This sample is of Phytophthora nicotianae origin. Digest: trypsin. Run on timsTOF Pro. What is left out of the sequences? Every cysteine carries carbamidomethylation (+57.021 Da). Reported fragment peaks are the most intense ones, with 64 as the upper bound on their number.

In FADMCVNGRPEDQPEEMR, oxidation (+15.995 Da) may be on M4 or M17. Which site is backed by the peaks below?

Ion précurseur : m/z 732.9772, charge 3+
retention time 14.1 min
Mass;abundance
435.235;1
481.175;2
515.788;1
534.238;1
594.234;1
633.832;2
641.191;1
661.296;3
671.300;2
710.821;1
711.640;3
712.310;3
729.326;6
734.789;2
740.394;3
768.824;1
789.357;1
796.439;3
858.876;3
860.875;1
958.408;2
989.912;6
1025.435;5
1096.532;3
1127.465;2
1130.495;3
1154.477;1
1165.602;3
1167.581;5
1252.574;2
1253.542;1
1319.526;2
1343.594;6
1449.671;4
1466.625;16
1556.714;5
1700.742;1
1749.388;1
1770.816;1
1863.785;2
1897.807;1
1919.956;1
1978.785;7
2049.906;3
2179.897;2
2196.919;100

Position of the modification: M4. Written out: FADM[Oxidation]CVNGRPEDQPEEMR. y12^2 at 729.326, y11 at 1343.594 and y13 at 1556.714 will fit M4 but will not fit M17.

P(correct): 0.99
Peak assignments:
mz,ion
2196.919,precursor
1978.785,y16
989.912,y16^2
729.326,y12^2
1343.594,y11
1556.714,y13
1025.435,y17^2
1130.495,y9
661.296,y5
858.876,y14^2
711.640,precursor-CH4SO^3
1863.785,y15
481.175,b4
789.357,y6
768.824,b13^2